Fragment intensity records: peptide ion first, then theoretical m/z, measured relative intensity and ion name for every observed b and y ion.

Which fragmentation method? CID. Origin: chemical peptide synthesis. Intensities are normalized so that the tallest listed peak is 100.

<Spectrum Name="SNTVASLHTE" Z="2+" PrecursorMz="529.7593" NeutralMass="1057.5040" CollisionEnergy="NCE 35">
<mz_array>202.082 249.108 303.130 378.698 386.167 402.198 429.222 456.233 473.235 486.243 499.251 560.267 586.283 657.320 673.352 756.389 810.410 857.436 911.458</mz_array>
<intensity_array>14 9 13 2 22 20 5 12 19 9 14 3 44 100 9 33 13 28 5</intensity_array>
<assignment>"b2" "y2" "b3" "y7^2" "y3" "b4" "y8^2" "b9^2" "b5" "y9^2" "y4" "b6" "y5" "y6" "b7" "y7" "b8" "y8" "b9"</assignment>
</Spectrum>

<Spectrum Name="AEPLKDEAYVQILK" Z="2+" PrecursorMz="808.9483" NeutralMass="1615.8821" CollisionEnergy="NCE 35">
<mz_array>373.281 501.340 600.408 603.840 622.812 654.346 660.382 679.354 708.909 763.471 783.388 834.508 854.425 963.551 1017.489 1078.578 1116.557 1206.673 1244.616 1357.700 1416.810 1470.784</mz_array>
<intensity_array>1 2 2 8 3 4 1 2 100 4 1 4 1 5 2 18 2 6 2 2 2 1</intensity_array>
<assignment>"y3" "y4" "y5" "y10^2" "b11^2" "b6" "y11^2" "b12^2" "y12^2" "y6" "b7" "y7" "b8" "y8" "b9" "y9" "b10" "y10" "b11" "b12" "y12" "b13"</assignment>
</Spectrum>

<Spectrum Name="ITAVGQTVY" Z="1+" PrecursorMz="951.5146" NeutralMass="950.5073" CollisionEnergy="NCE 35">
<mz_array>382.197 385.245 510.256 567.277 570.325 666.346 671.372 737.383 770.441 838.430</mz_array>
<intensity_array>1 4 4 41 15 18 30 19 100 3</intensity_array>
<assignment>"y3" "b4" "y4" "y5" "b6" "y6" "b7" "y7" "b8" "y8"</assignment>
</Spectrum>

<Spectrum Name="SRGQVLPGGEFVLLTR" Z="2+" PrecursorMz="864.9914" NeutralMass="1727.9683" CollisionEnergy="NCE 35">
<mz_array>244.140 276.167 301.162 389.251 426.738 429.220 467.771 491.259 502.335 528.289 544.809 564.793 601.403 614.328 641.373 670.870 714.914 727.412 738.426 743.425 748.472 777.936 795.447 821.475 852.469 877.514 934.536 981.511 991.557 1088.610 1128.580 1201.694 1227.648 1300.762 1340.732 1428.821 1453.816 1485.842 1554.864</mz_array>
<intensity_array>1 2 2 2 2 2 3 2 3 8 1 8 3 10 23 8 2 3 2 8 21 4 4 8 4 1 3 22 6 100 8 21 14 8 12 2 7 24 9</intensity_array>
<assignment>"b2" "y2" "b3" "y3" "b9^2" "b4" "y8^2" "b10^2" "y4" "b5" "y10^2" "b11^2" "y5" "b12^2" "b6" "b13^2" "y13^2" "b14^2" "b7" "y14^2" "y6" "b15^2" "b8" "y15^2" "b9" "y7" "y8" "b10" "y9" "y10" "b11" "y11" "b12" "y12" "b13" "y13" "b14" "y14" "b15"</assignment>
</Spectrum>

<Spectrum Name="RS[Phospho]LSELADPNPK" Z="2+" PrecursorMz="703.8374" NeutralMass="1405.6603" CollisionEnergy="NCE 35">
<mz_array>244.166 324.107 358.208 437.191 455.261 570.288 641.325 653.265 754.409 766.349 837.387 883.452 952.414 1083.568 1163.509</mz_array>
<intensity_array>13 1 1 1 100 3 2 2 3 1 4 1 49 2 3</intensity_array>
<assignment>"y2" "b2" "y3" "b3" "y4" "y5" "y6" "b5" "y7" "b6" "b7" "y8" "b8" "y10" "b10"</assignment>
</Spectrum>

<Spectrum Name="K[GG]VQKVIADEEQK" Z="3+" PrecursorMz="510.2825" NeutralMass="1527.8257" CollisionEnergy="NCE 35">
<mz_array>275.171 299.687 342.214 349.221 360.164 404.214 405.763 416.706 441.282 466.240 470.272 498.795 530.288 533.257 563.317 594.317 598.367 627.838 643.851 648.284 691.867 697.436 719.321 810.520 832.405 881.557</mz_array>
<intensity_array>3 3 5 15 9 2 51 10 20 12 6 50 5 6 5 5 10 10 100 26 7 25 60 4 12 1</intensity_array>
<assignment>"y2" "b4^2" "b2" "b5^2" "y6^2" "y3" "b6^2" "y7^2" "b7^2" "y8^2" "b3" "b8^2" "y9^2" "y4" "b9^2" "y10^2" "b4" "b10^2" "y11^2" "y5" "b11^2" "b5" "y6" "b6" "y7" "b7"</assignment>
</Spectrum>

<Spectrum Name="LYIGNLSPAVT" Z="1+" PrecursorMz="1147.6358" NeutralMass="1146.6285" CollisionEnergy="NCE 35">
<mz_array>387.224 447.260 474.256 561.303 674.387 758.404 761.419 858.472 871.488 929.509 1028.578</mz_array>
<intensity_array>6 2 6 6 8 3 19 5 8 16 100</intensity_array>
<assignment>"y4" "b4" "y5" "b5" "b6" "y8" "b7" "b8" "y9" "b9" "b10"</assignment>
</Spectrum>

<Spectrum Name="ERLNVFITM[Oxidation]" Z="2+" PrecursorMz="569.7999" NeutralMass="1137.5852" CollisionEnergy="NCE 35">
<mz_array>166.053 267.101 286.151 380.185 399.235 436.753 487.277 513.278 527.253 612.346 626.322 740.365 759.415 853.449 872.499 973.547</mz_array>
<intensity_array>8 74 2 19 1 1 5 6 49 55 4 1 27 2 100 36</intensity_array>
<assignment>"y1" "y2" "b2" "y3" "b3" "b7^2" "b8^2" "b4" "y4" "b5" "y5" "y6" "b6" "y7" "b7" "b8"</assignment>
</Spectrum>

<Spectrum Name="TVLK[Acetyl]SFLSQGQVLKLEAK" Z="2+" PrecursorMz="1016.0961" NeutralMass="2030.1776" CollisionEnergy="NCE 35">
<mz_array>314.207 347.193 460.277 484.313 493.306 552.308 557.335 571.345 588.372 600.851 616.338 657.393 665.872 701.456 718.413 722.414 730.927 774.443 786.461 800.524 831.497 843.003 859.496 907.525 916.038 918.529 928.583 943.043 965.572 985.604 1046.588 1103.609 1113.663 1200.695 1231.668 1313.779 1330.737 1443.821 1460.847 1547.879 1571.916 1685.000 1717.985 1814.042 1831.069 1885.079</mz_array>
<intensity_array>2 3 24 12 1 5 2 4 26 3 3 7 3 21 17 3 8 10 2 22 15 10 29 17 56 6 14 32 5 70 12 3 31 100 13 49 18 17 42 51 4 20 5 24 3 8</intensity_array>
<assignment>"b3" "y3" "y4" "b4" "y9^2" "b10^2" "y10^2" "b5" "y5" "y11^2" "b11^2" "y12^2" "b12^2" "y6" "b6" "b13^2" "y13^2" "y14^2" "b14^2" "y7" "b7" "b15^2" "y15^2" "b16^2" "y16^2" "b8" "y8" "b17^2" "y17^2" "y9" "b9" "b10" "y10" "y11" "b11" "y12" "b12" "b13" "y13" "y14" "b14" "b15" "y15" "b16" "y16" "b17"</assignment>
</Spectrum>

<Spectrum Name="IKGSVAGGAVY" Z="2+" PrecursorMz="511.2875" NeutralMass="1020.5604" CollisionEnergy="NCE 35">
<mz_array>182.081 242.186 278.676 281.150 371.216 386.240 409.208 420.751 466.230 485.308 537.267 556.345 613.367 636.335 670.388 723.367 741.425 780.389 840.494 908.484</mz_array>
<intensity_array>27 4 1 10 3 1 1 12 5 11 7 17 4 2 4 2 33 11 100 1</intensity_array>
<assignment>"y1" "b2" "b6^2" "y2" "b9^2" "b4" "y4" "b10^2" "y5" "b5" "y6" "b6" "b7" "y7" "b8" "y8" "b9" "y9" "b10" "y10"</assignment>
</Spectrum>

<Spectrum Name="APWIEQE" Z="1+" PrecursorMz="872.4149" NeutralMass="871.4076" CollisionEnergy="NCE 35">
<mz_array>276.119 355.176 405.162 468.261 518.246 597.303 704.325 725.362 801.378</mz_array>
<intensity_array>4 24 4 31 12 54 24 100 20</intensity_array>
<assignment>"y2" "b3" "y3" "b4" "y4" "b5" "y5" "b6" "y6"</assignment>
</Spectrum>

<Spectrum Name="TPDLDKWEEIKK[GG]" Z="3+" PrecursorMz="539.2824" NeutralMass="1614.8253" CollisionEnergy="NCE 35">
<mz_array>199.108 251.671 261.156 314.135 316.192 389.251 427.219 428.714 473.753 493.235 502.335 557.756 595.314 614.298 631.377 651.856 670.341 678.346 709.370 757.896 760.420 946.499</mz_array>
<intensity_array>12 17 24 10 2 10 5 15 20 12 20 10 20 5 27 37 22 49 100 24 15 10</intensity_array>
<assignment>"b2" "y3^2" "y1" "b3" "y4^2" "y2" "b4" "b7^2" "y6^2" "b8^2" "y3" "b9^2" "y8^2" "b10^2" "y4" "y9^2" "b6" "b11^2" "y10^2" "y11^2" "y5" "y6"</assignment>
</Spectrum>